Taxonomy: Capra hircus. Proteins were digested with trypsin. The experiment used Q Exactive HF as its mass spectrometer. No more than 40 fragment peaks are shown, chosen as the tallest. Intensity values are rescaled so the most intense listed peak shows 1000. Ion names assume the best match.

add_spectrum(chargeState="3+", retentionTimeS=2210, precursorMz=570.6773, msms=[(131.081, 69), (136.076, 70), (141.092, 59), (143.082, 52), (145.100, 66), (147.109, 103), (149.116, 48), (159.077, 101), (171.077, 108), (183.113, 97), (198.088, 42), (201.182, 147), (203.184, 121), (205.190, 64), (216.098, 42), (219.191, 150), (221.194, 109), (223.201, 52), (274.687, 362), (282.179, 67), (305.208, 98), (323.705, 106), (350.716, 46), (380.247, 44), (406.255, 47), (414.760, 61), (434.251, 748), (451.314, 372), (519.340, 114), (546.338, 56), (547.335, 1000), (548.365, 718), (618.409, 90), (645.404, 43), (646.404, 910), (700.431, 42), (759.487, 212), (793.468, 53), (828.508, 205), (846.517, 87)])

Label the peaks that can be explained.
- y1, 451.314
- y2, 548.365
- y2^2+, 274.687
- y5, 793.468
- b1, 434.251
- b2, 547.335
- b3, 646.404
- b4, 759.487
- b5, 846.517
- b5-H2O, 828.508
- a1, 406.255
- a2, 519.340
- a3, 618.409
- SA-CO internal, 131.081
- SA internal, 159.077
- SAG-H2O internal, 198.088
- SAG internal, 216.098
- intact tag, 305.208

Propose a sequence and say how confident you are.
  (+304.21)-EIVLSAGSTPK(+304.21) - 99%

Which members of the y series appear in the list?
y1, y2 and y5.

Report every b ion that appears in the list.
b1, b2, b3, b4 and b5.